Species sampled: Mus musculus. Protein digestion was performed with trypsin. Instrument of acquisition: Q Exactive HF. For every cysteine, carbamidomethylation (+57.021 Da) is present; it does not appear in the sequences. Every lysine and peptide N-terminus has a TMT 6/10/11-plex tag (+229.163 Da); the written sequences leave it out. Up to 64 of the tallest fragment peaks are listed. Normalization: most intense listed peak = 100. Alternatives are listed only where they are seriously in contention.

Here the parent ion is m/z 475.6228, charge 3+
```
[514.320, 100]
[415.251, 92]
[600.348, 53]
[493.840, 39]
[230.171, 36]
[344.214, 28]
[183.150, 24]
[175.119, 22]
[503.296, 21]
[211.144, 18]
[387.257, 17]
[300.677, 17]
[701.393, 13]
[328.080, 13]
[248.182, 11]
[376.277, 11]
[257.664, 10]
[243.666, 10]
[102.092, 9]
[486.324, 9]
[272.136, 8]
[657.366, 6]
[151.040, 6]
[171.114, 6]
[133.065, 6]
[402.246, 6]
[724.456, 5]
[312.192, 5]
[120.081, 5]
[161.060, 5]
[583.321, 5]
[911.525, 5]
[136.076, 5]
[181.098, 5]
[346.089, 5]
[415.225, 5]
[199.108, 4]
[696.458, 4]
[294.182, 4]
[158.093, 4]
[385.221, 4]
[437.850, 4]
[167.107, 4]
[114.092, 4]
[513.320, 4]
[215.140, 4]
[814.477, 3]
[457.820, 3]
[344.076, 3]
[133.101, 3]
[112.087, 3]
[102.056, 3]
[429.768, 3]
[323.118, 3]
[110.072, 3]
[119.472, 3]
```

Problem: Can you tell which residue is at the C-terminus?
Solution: The residue is arginine (R).

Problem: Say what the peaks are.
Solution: y1 +R 175.12, y3 +LN 402.25, y4 +T 503.30, y5 +P 600.35, y5^2 300.68, y6 +T 701.39, y7 +I 814.48, y8 +P 911.53, b1 +N 344.21, b2 +A 415.25, b3 +V 514.32, b5 +PI 724.46, y1-NH3 158.09, y2-NH3 272.14, y3-NH3 385.22, y5-NH3 583.32, a2 387.26, a3 486.32, a5 696.46, internal AV 171.11, internal TP-H2O 181.10, internal PI-CO 183.15, internal TP 199.11, internal PI 211.14, internal IT 215.14, internal PIT-H2O 294.18, internal PIT 312.19, imm(R-NH3) 112.09, whole tag 230.17

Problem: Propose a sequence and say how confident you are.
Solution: NAVPITPTLNR (very strong, 99%)

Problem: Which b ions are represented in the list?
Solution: b1, b2, b3 and b5.

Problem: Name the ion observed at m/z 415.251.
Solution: Identity of m/z 415.251: b2 - the first 2 residues (NA), charge 1+.